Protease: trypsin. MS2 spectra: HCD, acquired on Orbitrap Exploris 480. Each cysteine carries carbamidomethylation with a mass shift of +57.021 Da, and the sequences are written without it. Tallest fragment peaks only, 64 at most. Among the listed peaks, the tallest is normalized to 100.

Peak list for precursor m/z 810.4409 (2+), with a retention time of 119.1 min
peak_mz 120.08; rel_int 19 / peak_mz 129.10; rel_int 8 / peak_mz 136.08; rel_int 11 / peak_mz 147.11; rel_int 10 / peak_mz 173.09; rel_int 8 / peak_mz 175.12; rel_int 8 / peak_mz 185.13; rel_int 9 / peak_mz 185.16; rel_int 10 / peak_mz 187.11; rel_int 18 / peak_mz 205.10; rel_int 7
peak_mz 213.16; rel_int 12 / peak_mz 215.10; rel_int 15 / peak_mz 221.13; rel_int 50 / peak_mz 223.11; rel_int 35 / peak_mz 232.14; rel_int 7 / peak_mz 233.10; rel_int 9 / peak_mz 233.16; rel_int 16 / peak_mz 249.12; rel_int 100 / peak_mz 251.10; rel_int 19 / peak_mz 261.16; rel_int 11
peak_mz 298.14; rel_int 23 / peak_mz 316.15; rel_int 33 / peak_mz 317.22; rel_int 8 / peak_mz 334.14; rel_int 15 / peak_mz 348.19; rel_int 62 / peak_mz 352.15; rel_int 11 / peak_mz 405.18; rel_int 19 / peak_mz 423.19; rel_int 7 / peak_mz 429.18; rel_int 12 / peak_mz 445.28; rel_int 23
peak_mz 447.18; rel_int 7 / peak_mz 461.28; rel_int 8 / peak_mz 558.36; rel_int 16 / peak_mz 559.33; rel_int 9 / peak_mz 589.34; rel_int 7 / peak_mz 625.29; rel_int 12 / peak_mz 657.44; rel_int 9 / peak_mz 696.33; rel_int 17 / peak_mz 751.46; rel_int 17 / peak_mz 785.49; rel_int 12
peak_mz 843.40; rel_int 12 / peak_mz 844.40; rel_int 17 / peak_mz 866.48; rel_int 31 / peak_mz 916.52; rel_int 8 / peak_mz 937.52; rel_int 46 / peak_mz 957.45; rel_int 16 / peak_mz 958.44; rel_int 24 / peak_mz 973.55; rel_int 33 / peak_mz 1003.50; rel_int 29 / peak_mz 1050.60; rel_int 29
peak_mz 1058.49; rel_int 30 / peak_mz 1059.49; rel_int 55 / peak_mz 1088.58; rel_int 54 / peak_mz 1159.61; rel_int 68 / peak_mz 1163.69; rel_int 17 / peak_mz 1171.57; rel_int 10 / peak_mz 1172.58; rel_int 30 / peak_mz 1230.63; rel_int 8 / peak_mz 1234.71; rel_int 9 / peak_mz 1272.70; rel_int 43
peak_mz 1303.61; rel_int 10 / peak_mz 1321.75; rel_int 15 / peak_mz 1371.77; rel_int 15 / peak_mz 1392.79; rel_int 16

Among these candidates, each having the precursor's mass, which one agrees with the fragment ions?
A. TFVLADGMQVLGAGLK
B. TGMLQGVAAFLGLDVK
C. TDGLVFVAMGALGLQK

Select A (TFVLADGMQVLGAGLK).

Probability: 99%
Labelled peaks: {"120.08": "immonium F", "129.10": "y1-H2O", "147.11": "y1", "185.13": "LA internal", "185.16": "VL-CO internal", "213.16": "VL internal", "221.13": "a2", "249.12": "b2", "317.22": "y3", "348.19": "b3", "445.28": "y5", "461.28": "b4", "558.36": "y6", "657.44": "y7", "785.49": "y8", "916.52": "y9", "973.55": "y10", "1088.58": "y11", "1159.61": "y12", "1272.70": "y13", "1371.77": "y14"}
Apparently also in the isolation window: DVTMLTNFASDTFR/2 at m/z 809.38, with y1 175.12, b2 215.10, b3 316.15, y5 625.29, y6 696.33, y7 843.40, y8 957.45, y9 1058.49, y10 1171.57